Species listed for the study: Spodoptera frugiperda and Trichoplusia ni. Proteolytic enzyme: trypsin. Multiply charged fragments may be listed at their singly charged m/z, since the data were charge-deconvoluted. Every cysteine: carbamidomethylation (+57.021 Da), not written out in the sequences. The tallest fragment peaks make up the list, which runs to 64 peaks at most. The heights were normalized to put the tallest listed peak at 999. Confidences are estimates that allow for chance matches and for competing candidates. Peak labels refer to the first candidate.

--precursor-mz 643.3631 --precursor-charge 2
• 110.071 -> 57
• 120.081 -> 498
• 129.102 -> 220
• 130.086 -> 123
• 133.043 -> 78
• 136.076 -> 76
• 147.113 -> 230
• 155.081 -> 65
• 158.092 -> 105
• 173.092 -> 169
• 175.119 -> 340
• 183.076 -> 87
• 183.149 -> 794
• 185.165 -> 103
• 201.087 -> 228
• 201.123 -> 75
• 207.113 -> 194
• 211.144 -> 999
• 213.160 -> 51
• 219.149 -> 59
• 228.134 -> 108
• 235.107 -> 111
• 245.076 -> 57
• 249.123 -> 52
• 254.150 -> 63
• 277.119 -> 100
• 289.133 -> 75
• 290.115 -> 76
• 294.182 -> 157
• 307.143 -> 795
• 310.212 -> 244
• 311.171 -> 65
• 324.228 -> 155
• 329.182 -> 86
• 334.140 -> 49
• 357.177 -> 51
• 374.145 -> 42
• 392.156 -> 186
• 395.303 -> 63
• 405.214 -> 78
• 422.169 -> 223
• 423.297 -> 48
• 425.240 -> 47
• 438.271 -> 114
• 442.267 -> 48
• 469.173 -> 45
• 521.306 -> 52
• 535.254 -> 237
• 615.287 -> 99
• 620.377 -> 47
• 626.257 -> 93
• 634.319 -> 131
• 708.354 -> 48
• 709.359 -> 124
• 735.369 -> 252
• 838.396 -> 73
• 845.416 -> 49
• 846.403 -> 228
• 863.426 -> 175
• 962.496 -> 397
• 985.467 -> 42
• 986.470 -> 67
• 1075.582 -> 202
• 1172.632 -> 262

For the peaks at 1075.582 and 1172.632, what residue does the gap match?
The observed gap, 97.050, agrees with the residue mass of proline (P), 97.053.

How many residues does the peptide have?
Length: 11 residues.

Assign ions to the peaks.
129.10 y1-H2O | 130.09 y1-NH3 | 133.04 immonium C(cam) | 147.11 y1 | 183.15 a2 | 185.17 internal LV-CO | 201.12 internal TV | 211.14 b2 | 213.16 internal LV | 228.13 internal VQ | 289.13 y2-H2O | 290.12 y2-NH3 | 307.14 y2 | 310.21 internal PLV | 311.17 internal VQT-H2O | 324.23 b3 | 329.18 internal VQT | 395.30 a4 | 422.17 y3 | 423.30 b4 | 438.27 internal PLVQ | 442.27 internal LVQT | 535.25 y4 | 634.32 y5 | 735.37 y6 | 845.42 y7-H2O | 846.40 y7-NH3 | 863.43 y7 | 962.50 y8 | 1075.58 y9 | 1172.63 y10

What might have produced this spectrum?
IPLVQTVLDCK
Estimated confidence: 0.99

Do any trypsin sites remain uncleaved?
No missed sites.